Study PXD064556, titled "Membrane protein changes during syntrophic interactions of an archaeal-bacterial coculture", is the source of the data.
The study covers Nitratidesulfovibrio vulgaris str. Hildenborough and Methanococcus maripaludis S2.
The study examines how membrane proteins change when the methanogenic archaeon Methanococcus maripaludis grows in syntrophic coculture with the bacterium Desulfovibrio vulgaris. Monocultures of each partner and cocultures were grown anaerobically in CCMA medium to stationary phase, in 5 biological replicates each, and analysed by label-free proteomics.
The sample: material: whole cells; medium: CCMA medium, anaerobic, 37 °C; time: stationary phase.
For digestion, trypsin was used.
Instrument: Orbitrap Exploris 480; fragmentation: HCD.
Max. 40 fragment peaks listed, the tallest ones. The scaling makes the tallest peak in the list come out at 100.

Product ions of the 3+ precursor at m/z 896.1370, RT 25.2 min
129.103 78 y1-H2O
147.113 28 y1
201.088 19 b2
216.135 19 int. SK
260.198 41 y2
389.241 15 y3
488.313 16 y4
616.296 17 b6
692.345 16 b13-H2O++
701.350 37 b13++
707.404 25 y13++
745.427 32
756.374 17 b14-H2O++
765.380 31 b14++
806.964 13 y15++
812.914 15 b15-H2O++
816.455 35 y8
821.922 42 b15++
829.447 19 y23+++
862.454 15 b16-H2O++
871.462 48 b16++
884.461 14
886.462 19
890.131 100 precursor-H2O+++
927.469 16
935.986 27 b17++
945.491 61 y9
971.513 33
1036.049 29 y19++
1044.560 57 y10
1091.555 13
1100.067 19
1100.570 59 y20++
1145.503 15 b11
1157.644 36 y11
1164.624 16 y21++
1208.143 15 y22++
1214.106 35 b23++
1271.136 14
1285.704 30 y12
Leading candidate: EAASKEEAEEAKKQLVEAGAEVEIK
How sure: confident, 99%
Modifications: none | Error: +6.8 ppm | Backbone bonds with an ion: 17 of 24 | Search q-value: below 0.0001 | Protein match: Large ribosomal subunit protein bL12 (rplL, Q727C8) | Residues whose order the peaks leave open: E1-A2, E7-E10, A18-E21